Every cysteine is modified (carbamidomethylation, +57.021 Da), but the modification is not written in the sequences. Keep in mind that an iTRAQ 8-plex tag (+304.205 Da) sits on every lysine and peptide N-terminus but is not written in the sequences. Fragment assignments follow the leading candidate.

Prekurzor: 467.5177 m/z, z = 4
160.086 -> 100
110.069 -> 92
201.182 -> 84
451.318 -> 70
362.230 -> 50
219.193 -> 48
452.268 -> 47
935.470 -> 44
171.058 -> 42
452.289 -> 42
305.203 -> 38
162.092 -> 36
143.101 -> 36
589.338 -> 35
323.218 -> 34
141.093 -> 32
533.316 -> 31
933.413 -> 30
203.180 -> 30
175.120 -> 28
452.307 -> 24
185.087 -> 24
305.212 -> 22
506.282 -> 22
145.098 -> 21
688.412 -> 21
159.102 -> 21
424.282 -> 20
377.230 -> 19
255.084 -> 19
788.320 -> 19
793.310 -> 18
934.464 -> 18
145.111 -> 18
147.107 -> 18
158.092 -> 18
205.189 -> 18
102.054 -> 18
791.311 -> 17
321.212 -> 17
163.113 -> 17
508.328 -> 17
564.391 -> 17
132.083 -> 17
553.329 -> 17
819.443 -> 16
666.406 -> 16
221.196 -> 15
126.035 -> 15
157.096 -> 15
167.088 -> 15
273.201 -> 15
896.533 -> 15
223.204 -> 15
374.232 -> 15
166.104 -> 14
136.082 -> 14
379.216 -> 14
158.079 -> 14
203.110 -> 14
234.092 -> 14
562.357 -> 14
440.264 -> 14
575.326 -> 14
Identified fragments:
* 175.120 = y(1)
* 553.329 = y(4)
* 666.406 = y(5)
* 362.230 = b(1)
* 158.092 = y(1)-NH3
* 110.069 = imm H
* 305.212 = intact tag
Interpretation: GPSPFSPVQLHQLR (fairly high, 90%)
Molecular formula: C78[13C]7H135N24[15N]O22
Monoisotopic mass: 1866.0419 Da
Precursor error: -0.1 ppm
Explained intensity: 14%
Bond coverage: 4 of 13
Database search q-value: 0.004
Protein's organism: Mus musculus

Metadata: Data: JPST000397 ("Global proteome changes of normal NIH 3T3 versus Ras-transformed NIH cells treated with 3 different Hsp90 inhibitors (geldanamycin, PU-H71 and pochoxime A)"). Taxon: Mus musculus. Sample details: material: cultured fibroblast cells; time: 24 h treatment; medium: DMEM with 10% fetal bovine serum; mixed in run: normal NIH-3T3 and Ras-transformed NIH-3T3 cells treated with vehicle (DMSO), geldanamycin, PU-H71 or pochoxime A. The digesting enzyme was trypsin. Recorded on TripleTOF 5600.